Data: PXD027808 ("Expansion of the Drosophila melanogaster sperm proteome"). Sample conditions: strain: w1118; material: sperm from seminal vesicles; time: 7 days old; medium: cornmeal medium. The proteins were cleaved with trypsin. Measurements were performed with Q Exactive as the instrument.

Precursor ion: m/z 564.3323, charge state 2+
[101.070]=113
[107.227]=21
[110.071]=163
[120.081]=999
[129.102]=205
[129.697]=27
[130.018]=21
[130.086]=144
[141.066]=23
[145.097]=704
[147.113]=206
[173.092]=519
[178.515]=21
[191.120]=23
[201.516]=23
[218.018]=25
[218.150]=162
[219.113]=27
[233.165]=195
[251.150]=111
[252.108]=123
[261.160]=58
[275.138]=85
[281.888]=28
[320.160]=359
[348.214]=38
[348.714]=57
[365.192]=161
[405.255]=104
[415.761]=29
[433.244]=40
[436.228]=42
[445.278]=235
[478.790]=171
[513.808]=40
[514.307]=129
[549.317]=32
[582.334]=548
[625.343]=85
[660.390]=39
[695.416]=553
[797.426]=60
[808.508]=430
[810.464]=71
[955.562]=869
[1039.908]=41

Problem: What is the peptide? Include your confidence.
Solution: TAFLLHNIAK
Conf.: very strong, 99%
Other possibilities: none in contention

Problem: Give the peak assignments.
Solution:
- 147.113: y1
- 218.150: y2
- 445.278: y4
- 582.334: y5
- 695.416: y6
- 348.214: y6 2+
- 808.508: y7
- 955.562: y8
- 513.808: y9 2+
- 173.092: b2
- 320.160: b3
- 433.244: b4
- 797.426: b7
- 129.102: y1-H2O
- 130.086: y1-NH3
- 145.097: a2
- 191.120: AF-CO internal
- 219.113: AF internal
- 233.165: FL-CO internal
- 251.150: LH internal
- 252.108: HN internal
- 261.160: FL internal
- 365.192: LHN internal
- 436.228: HNIA internal
- 110.071: immonium H
- 120.081: immonium F

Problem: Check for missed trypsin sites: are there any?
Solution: Missed cleavages: none.

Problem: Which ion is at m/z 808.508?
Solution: The signal at m/z 808.508 corresponds to y7, namely the last 7 residues (LLHNIAK), charge 1+.

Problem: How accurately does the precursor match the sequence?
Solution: Calc. m/z 564.3322, error +0.1 ppm.

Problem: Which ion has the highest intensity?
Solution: The ion immonium F gives the peak at m/z 120.081; it corresponds to the immonium ion of phenylalanine.